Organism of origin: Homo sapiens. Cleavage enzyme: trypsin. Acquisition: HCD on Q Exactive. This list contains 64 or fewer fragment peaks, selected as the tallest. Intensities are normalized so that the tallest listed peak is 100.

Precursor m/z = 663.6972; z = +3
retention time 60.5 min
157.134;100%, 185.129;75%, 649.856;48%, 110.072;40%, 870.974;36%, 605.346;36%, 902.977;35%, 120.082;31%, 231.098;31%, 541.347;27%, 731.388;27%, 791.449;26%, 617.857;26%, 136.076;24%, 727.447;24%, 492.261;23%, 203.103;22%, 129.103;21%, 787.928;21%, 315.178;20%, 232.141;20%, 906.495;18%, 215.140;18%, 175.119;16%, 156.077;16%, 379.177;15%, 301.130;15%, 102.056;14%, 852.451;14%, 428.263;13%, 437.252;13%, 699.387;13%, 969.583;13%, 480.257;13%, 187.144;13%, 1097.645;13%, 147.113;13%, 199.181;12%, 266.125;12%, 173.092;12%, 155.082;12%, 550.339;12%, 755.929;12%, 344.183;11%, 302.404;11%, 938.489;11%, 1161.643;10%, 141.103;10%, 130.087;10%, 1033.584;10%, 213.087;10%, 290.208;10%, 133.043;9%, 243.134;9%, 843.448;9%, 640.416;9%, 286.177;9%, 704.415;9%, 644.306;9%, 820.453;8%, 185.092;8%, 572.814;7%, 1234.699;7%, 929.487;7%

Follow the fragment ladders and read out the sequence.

The neutral mass is 1988.070 Da for the 3+ precursor at m/z 663.6972.

y-ion series, C-terminus onward, starting at 19.018 (water plus a proton):
y1 175.119: +156.101 = R
y2 232.141: +57.022 = G
y3 379.177: +147.036 = M(+15.99)
y4 492.261: +113.084 = L/I
y5 605.346: +113.085 = L/I
y6 704.415: +99.069 = V
y7 791.449: +87.034 = S
y? 1033.584: +242.135 = a mass that would fit E + L/I, or K + N
y? 1161.643: +128.059 = Q
Delta (MH+ - last y): 827.43 = a stretch that the mass alone does not identify

Start at 1.007 (a proton) and follow the b series from the N-terminus:
b2 185.129: +184.122 = a mass that would fit A + L/I
b3 286.177: +101.048 = T

Between the cleavages of b 286.177 and y 1161.643, by the precursor mass: 542.26 = a stretch that the mass alone does not identify

Together the steps give <184.122>T<542.26>Q<242.135>SVLLM(+15.99)GR, with each open stretch written as its mass. I and L are not distinguished.

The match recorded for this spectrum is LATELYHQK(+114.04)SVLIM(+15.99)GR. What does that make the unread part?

Gap 184.122 -> LA (184.121)
Gap 542.26 -> ELYH (542.249)
Gap 242.135 -> K(+114.04) (242.138)
Whole peptide: calculated 1988.051 Da, measured 1988.070.

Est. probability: 0.90
Peak annotations: y1 (175.119), y2 (232.141), y3 (379.177), y4 (492.261), y5 (605.346), y6 (704.415), y7 (791.449), y8 (1033.584), y9 (1161.643), y10++ (649.856), y11++ (731.388), y12++ (787.928), y13++ (852.451), y14++ (902.977), y15++ (938.489), b2 (185.129), b3 (286.177), y3-CH4SO (315.178), y4-CH4SO (428.263), y5-CH4SO (541.347), y6-CH4SO (640.416), y7-CH4SO (727.447), y8-CH4SO (969.583), y9-CH4SO (1097.645), y9-NH3++ (572.814), y10-CH4SO (1234.699), y10-CH4SO++ (617.857), y11-CH4SO++ (699.387), y12-CH4SO++ (755.929), y13-CH4SO++ (820.453), y13-H2O++ (843.448), y14-CH4SO++ (870.974), y15-CH4SO++ (906.495), y15-H2O++ (929.487), a2 (157.134), internal-AT-H2O (155.082), internal-AT (173.092), internal-TE-CO (203.103), internal-TE-H2O (213.087), internal-EL-CO (215.140), internal-TE (231.098), internal-EL (243.134), internal-HQ (266.125), internal-YH (301.130), internal-TEL (344.183), imm E (102.056), imm H (110.072), imm Y (136.076)